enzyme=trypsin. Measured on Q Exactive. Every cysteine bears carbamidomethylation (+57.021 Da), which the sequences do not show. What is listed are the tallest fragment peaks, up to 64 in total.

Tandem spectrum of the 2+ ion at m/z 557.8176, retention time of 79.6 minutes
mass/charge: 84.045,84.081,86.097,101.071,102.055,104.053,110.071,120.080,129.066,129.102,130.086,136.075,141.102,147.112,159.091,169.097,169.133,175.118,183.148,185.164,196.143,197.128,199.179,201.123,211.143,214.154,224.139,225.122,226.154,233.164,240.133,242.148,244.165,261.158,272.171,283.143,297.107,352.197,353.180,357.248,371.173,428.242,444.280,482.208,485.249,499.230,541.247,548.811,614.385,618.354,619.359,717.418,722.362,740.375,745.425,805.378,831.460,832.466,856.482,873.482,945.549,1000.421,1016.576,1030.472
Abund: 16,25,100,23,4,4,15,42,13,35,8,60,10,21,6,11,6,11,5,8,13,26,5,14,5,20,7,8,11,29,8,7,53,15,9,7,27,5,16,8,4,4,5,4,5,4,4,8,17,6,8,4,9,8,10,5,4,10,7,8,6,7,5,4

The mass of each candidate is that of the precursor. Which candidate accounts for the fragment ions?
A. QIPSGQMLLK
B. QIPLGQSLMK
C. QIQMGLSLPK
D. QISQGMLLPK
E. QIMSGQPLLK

C. Matching the b and y ions to the spectrum gives 3 for A, 3 for B, 8 for C, 5 for D and 3 for E.

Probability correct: 99%
Peak assignments: 147.112 = y1, 244.165 = y2, 357.248 = y3, 444.280 = y4, 614.385 = y6, 745.425 = y7, 873.482 = y8, 242.148 = b2, 129.102 = y1-H2O, 130.086 = y1-NH3, 226.154 = y2-H2O, 428.242 = y8-H2O 2+, 224.139 = b2-H2O, 225.122 = b2-NH3, 352.197 = b3-H2O, 353.180 = b3-NH3, 541.247 = b5-NH3, 740.375 = b7-H2O, 101.071 = a1, 214.154 = a2, 548.811 = parent-H2O 2+, 84.045 = imm(Q-NH3), 84.081 = imm(K-NH3), 86.097 = imm(L/I), 104.053 = imm(M)